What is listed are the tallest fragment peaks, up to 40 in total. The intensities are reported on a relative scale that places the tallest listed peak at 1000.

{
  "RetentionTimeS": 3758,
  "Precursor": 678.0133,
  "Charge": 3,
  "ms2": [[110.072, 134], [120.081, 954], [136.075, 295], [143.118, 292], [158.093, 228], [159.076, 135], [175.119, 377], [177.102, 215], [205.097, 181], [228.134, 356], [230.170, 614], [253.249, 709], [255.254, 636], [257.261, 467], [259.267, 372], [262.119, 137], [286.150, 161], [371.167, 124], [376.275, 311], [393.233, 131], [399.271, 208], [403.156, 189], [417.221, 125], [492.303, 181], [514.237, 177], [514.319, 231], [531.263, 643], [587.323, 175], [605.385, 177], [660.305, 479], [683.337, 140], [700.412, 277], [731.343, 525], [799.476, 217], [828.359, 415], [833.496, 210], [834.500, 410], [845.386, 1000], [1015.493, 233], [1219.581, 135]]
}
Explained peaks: y1 at 175.119; y3 at 417.221; y4 at 531.263; y5 at 660.305; y6 at 731.343; y7 at 845.386; y9 at 1015.493; y11 at 1219.581; b2 at 159.076; y1-NH3 at 158.093; y2-NH3 at 286.150; y4-NH3 at 514.237; y7-NH3 at 828.359; b7-NH3 at 683.337; internal GF-CO at 177.102; internal GF at 205.097; internal NL at 228.134; internal GFG at 262.119; immonium F at 120.081
Suggested sequence: ASSNLNLLGFGINAENNQR
Estimated probability: 99%
Molecular formula: C85H138N28O30
Calculated mass: 2031.0134 Da
Precursor mass error: +2.3 ppm
Bonds covered: 9 of 18
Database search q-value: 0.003
Observed mass: 2031.018 Da

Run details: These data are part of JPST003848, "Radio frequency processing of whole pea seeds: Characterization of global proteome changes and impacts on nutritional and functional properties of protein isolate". Species: Lathyrus oleraceus subsp. oleraceus. Sample conditions: material: seed protein isolate. The digesting enzyme was trypsin. Acquired on Q Exactive.